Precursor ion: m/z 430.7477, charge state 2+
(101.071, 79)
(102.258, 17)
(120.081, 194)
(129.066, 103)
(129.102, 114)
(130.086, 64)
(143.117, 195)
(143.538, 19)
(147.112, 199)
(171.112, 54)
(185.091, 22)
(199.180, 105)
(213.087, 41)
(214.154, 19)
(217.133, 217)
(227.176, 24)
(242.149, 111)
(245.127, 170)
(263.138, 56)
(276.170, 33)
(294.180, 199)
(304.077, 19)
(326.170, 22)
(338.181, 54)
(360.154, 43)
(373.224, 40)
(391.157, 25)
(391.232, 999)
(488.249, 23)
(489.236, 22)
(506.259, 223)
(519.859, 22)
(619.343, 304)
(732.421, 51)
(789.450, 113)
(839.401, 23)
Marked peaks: y1 +K (147.112) | y2 +F (294.180) | y3 +P (391.232) | y4 +D (506.259) | y5 +I (619.343) | y6 +I (732.421) | y7 +G (789.450) | b2 +AG (129.066) | b3 +I (242.149) | y1-H2O (129.102) | y1-NH3 (130.086) | y2-H2O (276.170) | y3-H2O (373.224) | y4-H2O (488.249) | y4-NH3 (489.236) | a2 (101.071) | a3 (214.154) | int GI-CO (143.117) | int GI (171.112) | int DP-CO (185.091) | int II-CO (199.180) | int DP (213.087) | int PF-CO (217.133) | int II (227.176) | int PF (245.127) | int IDP (326.170) | int DPF (360.154) | Imm-F (120.081)
Proposed sequence: AGIIDPFK
Estimated probability: 99%
Formula: C41H65N9O11 | Precursor error: +0.6 ppm | Share of listed intensity explained: 94% | Backbone bonds with an ion: 7 of 7 | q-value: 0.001 | Protein match: Chaperone ATPase (DASC09_038760, A0AAV5QPB2) | Order not shown by the fragments: none

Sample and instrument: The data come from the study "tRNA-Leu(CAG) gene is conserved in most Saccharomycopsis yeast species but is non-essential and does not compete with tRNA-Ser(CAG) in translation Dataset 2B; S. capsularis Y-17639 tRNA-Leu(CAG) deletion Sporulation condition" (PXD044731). organism=Saccharomycopsis capsularis. Cleaved with trypsin. Tandem mass spectra were obtained on Q Exactive by means of HCD fragmentation.